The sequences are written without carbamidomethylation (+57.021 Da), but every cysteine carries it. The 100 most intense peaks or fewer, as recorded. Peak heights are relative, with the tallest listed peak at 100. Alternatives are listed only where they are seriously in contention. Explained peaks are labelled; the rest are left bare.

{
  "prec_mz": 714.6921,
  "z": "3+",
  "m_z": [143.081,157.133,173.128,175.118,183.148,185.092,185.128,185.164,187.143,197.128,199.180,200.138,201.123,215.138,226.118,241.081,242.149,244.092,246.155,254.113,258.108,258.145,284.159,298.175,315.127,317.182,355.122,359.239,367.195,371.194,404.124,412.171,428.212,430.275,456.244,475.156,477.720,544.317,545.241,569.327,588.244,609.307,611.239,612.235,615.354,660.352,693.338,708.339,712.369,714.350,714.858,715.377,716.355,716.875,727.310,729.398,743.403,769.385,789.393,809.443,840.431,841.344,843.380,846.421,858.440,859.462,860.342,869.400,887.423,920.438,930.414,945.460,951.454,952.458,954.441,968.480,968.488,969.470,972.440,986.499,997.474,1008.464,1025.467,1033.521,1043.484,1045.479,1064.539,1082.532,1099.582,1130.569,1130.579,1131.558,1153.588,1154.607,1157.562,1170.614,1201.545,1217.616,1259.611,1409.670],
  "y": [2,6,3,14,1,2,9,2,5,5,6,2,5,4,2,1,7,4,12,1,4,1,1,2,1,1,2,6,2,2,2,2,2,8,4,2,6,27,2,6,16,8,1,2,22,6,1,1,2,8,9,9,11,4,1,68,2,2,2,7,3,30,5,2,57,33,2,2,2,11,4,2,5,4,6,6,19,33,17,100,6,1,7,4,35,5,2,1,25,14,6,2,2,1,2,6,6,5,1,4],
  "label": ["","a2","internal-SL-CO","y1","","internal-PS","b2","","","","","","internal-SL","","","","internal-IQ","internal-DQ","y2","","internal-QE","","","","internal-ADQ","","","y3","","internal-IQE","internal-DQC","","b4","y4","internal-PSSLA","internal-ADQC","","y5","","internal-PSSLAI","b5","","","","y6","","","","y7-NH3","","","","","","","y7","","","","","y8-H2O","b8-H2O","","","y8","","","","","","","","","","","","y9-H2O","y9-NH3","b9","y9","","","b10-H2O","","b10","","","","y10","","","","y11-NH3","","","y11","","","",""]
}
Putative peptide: IADQCPSSLAIQENANALAR
How sure: almost certain
Elemental formula: C88H148N28O32S
Theoretical neutral mass: 2141.0535 Da
Backbone bonds with an ion: 14 of 19
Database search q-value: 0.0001
Protein match: Fructose-bisphosphate aldolase B (ALDOB, P05062)
Neutral mass: 2141.054 Da
Order not shown by the fragments: I1-A2, D3-Q4, P6-L9

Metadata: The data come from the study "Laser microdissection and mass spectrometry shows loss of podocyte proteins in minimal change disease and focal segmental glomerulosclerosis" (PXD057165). Sample origin: Homo sapiens. Sample conditions: material: kidney glomeruli (laser-microdissected, FFPE biopsy); clinical group: control (time zero kidney transplant). Enzyme used for proteolysis: trypsin. Instrument = Q Exactive.